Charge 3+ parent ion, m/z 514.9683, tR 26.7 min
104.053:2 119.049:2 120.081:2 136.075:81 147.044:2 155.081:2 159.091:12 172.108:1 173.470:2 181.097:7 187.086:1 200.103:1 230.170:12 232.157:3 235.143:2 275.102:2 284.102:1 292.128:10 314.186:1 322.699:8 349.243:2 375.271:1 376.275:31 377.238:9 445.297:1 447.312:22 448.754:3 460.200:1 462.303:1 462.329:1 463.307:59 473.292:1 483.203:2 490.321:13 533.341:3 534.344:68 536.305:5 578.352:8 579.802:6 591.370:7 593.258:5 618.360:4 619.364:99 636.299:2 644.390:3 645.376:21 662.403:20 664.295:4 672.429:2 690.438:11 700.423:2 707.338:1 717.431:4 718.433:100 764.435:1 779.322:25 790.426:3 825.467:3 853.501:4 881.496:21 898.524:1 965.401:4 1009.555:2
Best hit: (tmt)-FLEVYQASK(tmt)
Assignment confidence: high, 99%
Runners-up: none
Monoisotopic mass: 1541.8859 Da; Precursor error: -1.8 ppm; Explained intensity: 80%; Bonds covered: 8 of 8; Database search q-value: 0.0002; Protein match: Coatomer subunit alpha (CTHT_0049000, G0SB59); Observed mass: 1541.883 Da
What each peak is: 120.08 is imm F; 136.08 is imm Y; 172.11 is QA-CO internal; 200.10 is QA internal; 230.17 is tag ion; 232.16 is y2++; 292.13 is YQ internal; 322.70 is y4-H2O++; 349.24 is a1+; 376.28 is y1+; 377.24 is b1+; 445.30 is y2-H2O+; 462.33 is a2+; 463.31 is y2+; 490.32 is b2+; 534.34 is y3+; 591.37 is a3+; 619.36 is b3+; 644.39 is y4-H2O+; 645.38 is y4-NH3+; 662.40 is y4+; 690.44 is a4+; 700.42 is b4-H2O+; 718.43 is b4+; 825.47 is y5+; 853.50 is a5+; 881.50 is b5+; 1009.56 is b6+

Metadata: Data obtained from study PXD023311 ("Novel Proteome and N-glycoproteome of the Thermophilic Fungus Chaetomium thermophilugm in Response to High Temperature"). Species sampled: Thermochaetoides thermophila. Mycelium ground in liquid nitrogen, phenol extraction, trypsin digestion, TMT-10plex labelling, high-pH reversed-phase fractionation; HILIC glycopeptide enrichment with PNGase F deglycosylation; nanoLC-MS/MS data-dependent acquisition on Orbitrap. Conditions of this sample: strain: CGMCC 3.17990; material: mycelium; medium: CCM medium; time: 3 days growth; temperature: 30, 50 and 55 °C mixed in one TMT set; fraction: 15. The proteins underwent trypsin digestion. The instrument in this experiment was Q Exactive Plus; ions were fragmented by HCD.